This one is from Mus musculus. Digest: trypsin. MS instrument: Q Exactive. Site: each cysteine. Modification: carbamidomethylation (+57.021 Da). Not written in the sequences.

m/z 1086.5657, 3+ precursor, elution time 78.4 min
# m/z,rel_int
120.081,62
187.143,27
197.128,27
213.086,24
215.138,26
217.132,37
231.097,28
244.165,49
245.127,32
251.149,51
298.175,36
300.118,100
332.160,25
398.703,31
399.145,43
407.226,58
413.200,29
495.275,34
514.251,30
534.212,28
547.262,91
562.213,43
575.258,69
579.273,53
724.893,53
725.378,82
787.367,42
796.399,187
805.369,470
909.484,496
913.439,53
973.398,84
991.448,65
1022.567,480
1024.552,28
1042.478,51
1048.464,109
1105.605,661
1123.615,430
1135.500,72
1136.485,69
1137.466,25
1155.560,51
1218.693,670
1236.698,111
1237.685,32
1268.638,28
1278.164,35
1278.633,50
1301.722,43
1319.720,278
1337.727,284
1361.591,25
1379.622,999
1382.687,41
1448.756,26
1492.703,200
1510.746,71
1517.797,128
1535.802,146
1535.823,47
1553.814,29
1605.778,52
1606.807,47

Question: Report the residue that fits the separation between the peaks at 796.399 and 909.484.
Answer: A difference of 113.085 is observed; it matches leucine or isoleucine (L/I), residue mass 113.084.

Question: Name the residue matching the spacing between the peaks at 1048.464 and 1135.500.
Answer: The distance between the peaks is 87.036, which fits the residue mass of serine (S), 87.032.

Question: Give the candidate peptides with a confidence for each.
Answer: HLMITEALLTLTESVIIPFSGWPEGDYPK
Match confidence: 0.99

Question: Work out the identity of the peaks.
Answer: 120.081 is Imm-F, 187.143 is int IT-CO, 197.128 is int IT-H2O, 215.138 is int IT, 217.132 is int PF-CO, 244.165 is y2, 245.127 is int PF, 251.149 is b2, 332.160 is int PFS, 398.703 is b7^2+, 407.226 is y3, 495.275 is b4, 562.213 is int PEGDY, 575.258 is int PFSGW, 579.273 is y5, 724.893 is b13-H2O^2+, 787.367 is y7-H2O, 796.399 is b7, 805.369 is y7, 909.484 is b8, 991.448 is y8, 1022.567 is b9, 1048.464 is y9, 1105.605 is b20^2+, 1123.615 is b10, 1135.500 is y10, 1218.693 is b11-H2O, 1236.698 is b11, 1319.720 is b12-H2O, 1379.622 is y12, 1492.703 is y13, 1535.823 is b14-H2O, 1553.814 is b14, 1605.778 is y14
Likely also present: ETVFSVQNLIEGLEYEFR (2+), giving 231.097 is b2, 913.439 is y7, 1042.478 is y8, 1155.560 is y9, 1382.687 is y11, 1510.746 is y12